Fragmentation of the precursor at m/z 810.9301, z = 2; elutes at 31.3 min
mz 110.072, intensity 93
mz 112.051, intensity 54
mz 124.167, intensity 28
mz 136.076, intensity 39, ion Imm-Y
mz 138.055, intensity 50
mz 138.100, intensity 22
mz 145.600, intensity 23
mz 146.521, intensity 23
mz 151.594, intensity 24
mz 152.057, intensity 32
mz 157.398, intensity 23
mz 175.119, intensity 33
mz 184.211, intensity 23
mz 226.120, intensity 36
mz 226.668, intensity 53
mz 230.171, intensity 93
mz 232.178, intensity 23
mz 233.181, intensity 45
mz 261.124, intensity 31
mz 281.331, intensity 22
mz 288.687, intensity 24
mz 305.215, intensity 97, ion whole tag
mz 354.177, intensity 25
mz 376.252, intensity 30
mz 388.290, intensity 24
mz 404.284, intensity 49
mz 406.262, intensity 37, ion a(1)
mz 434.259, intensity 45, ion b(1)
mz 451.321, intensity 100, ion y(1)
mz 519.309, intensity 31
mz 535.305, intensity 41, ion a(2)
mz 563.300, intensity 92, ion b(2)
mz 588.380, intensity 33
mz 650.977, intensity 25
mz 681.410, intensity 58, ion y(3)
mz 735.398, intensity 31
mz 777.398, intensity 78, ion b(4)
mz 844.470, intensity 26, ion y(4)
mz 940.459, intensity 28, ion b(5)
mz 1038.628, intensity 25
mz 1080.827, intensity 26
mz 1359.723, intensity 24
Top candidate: (tmtpro)-EEVDYTEK(tmtpro)
Assignment confidence: 0.98
PTMs: a TMTpro tag on the N-terminus and a TMTpro tag on K8 | Elemental formula: C59[13C]14H115N11[15N]4O25 | Theoretical neutral mass: 1619.8540 Da | From protein: Protein PRRC2A (PRRC2A, P48634) | Location: 331-338 | Species: Homo sapiens | Precursor neutral mass: 1619.846 Da | Stretches of unproven order: V3-D4, T6-E7

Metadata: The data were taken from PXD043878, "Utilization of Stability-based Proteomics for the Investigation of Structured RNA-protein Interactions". The biological material was derived from Homo sapiens. The sample: strain: LNCaP; material: nuclear lysate. Digestion of the proteins employed trypsin. Acquisition details: instrument Orbitrap Exploris 480, fragmentation HCD.